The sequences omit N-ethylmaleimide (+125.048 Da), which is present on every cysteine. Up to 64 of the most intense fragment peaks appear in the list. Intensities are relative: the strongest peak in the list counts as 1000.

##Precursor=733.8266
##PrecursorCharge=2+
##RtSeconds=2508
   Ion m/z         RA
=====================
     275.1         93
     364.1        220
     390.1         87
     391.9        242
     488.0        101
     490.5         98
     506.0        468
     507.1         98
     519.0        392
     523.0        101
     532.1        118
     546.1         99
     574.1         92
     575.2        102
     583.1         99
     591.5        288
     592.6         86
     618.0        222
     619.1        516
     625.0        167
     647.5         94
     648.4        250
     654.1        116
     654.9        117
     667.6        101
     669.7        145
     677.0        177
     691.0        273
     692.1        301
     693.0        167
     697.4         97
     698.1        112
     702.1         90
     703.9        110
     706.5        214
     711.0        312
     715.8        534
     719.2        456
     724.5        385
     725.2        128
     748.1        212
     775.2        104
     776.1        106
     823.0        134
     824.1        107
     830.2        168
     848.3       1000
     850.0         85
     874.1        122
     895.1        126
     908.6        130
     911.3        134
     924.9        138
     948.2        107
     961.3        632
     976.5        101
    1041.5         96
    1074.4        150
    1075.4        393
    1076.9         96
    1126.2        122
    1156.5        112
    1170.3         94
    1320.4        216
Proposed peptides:
1. CYNIETVEDQK: near certain, 99%
Chemical formula: C62H95N15O24S; Theoretical neutral mass: 1465.6395 Da; Explained intensity: 45%; Neutral mass: 1465.639 Da
Assignments: 275.1 -> y2, 390.1 -> y3, 519.0 -> y4, 618.0 -> y5, 719.2 -> y6, 848.3 -> y7, 961.3 -> y8, 1075.4 -> y9, 391.9 -> b2, 506.0 -> b3, 619.1 -> b4, 748.1 -> b5, 948.2 -> b7, 1320.4 -> b10, 702.1 -> y6-NH3, 488.0 -> b3-H2O, 724.5 -> parent-H2O²⁺, 507.1 -> b3 M+1

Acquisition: Enzymatic digestion was performed using trypsin. The measurements used Orbitrap Fusion Lumos as the mass spectrometer and CID for fragmentation. Fragments were measured at unit resolution, so match them within 0.5 m/z.